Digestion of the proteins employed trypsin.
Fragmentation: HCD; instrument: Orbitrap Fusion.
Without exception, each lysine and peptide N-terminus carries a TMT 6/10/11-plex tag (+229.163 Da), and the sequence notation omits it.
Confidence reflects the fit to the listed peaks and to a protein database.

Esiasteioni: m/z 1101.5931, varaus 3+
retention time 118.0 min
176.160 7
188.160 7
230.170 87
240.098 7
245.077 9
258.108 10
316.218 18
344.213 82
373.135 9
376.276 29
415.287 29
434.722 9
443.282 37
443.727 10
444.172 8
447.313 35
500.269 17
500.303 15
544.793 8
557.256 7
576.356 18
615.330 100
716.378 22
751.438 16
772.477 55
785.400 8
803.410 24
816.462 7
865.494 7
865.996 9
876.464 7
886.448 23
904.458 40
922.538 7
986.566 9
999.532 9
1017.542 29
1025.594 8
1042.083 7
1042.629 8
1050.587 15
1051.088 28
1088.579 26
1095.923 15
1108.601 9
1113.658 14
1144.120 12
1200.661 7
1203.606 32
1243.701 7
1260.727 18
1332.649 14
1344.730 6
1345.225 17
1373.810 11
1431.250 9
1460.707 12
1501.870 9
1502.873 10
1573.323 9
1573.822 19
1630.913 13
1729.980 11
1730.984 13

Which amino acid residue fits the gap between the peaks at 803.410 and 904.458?
The gap is 101.048, which matches threonine (T), residue mass 101.048.

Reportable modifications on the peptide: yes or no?
No reportable modification.

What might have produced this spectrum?
NVGDTSTLADEQIVEQLFANRPVEAK (99%)

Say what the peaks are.
* 615.330 = b4
* 230.170 = intact tag
* 344.213 = b1
* 772.477 = y5
* 904.458 = b7
* 443.282 = b2
* 447.313 = y2
* 1203.606 = b10
* 1017.542 = b8
* 415.287 = a2
* 376.276 = y1
* 1051.088 = y16++ isotope
* 1088.579 = b9
* 803.410 = b6
* 886.448 = b7-H2O
* 716.378 = b5
* 1260.727 = y9
* 576.356 = y3
* 316.218 = a1
* 1345.225 = y22++ isotope
* 751.438 = y11++
* 1050.587 = y16++
* 1095.923 = p-NH3+++
* 500.303 = b3
* 1332.649 = b11
* 1113.658 = y8
* 1730.984 = y13 isotope
* 1630.913 = y12
* 1460.707 = b12
* 1729.980 = y13
* 1373.810 = y10
* 1502.873 = y11 isotope
* 258.108 = int EQ
* 373.135 = int DEQ
* 245.077 = int DE
* 1501.870 = y11
* 999.532 = b8-H2O
* 865.996 = y13++ isotope
* 1025.594 = y7-NH3
* 444.172 = int ADEQ
* 785.400 = b6-H2O
* 1042.629 = y7
* 1243.701 = y9-NH3
* 1042.083 = y16-NH3++
* 865.494 = y13++
* 240.098 = int EQ-H2O
* 876.464 = a7
* 1344.730 = y22++

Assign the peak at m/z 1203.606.
The ion at m/z 1203.606 is b10, corresponding to the first 10 residues (NVGDTSTLAD), charge 1+.

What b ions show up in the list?
b1, b2, b3, b4, b5, b6, b7, b8, b9, b10, b11 and b12.

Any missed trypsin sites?
Missed sites: 0.